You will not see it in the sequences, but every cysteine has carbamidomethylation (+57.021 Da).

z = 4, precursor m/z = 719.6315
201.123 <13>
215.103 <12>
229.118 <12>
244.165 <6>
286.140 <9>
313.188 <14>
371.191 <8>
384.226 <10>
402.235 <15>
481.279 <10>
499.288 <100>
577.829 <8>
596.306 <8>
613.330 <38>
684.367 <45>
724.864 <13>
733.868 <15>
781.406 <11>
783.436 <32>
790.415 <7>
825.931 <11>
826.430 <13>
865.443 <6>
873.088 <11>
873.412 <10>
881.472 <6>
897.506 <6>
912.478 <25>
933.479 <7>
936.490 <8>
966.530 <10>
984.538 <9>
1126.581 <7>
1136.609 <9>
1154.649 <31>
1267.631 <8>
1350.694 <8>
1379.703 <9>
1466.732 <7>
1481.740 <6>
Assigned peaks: 201.123 [int SL], 215.103 [int VD], 229.118 [int VE], 286.140 [int AVD], 313.188 [b3], 384.226 [b4], 402.235 [y4], 481.279 [y5-H2O], 499.288 [y5], 596.306 [y6-NH3], 613.330 [y6], 684.367 [y7], 724.864 [b14-H2O^2], 733.868 [b14^2], 781.406 [b15-H2O^2], 783.436 [y8], 790.415 [b15^2], 825.931 [b16^2], 826.430 [b16^2 13C], 912.478 [y9], 1126.581 [y11], 1379.703 [b13], 1466.732 [b14]
Proposed sequence: LAQAMETALAHLESLAVDVEVANPPASK (prob. 0.90)
Elemental formula: C125H207N33O42S; Theoretical neutral mass: 2874.4797 Da; Mass error: +6.0 ppm; Cleavages seen: 13 of 27; Neutral mass: 2874.497 Da

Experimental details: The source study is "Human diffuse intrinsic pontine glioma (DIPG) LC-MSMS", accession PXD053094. The sample derives from Homo sapiens. Recorded for this sample: material: anti-Flag immunoprecipitate from whole-cell lysate; extract: Flag affinity pull-down, SDS-PAGE gel bands. Peptides were produced with trypsin as the protease. Acquired on Q Exactive HF with HCD.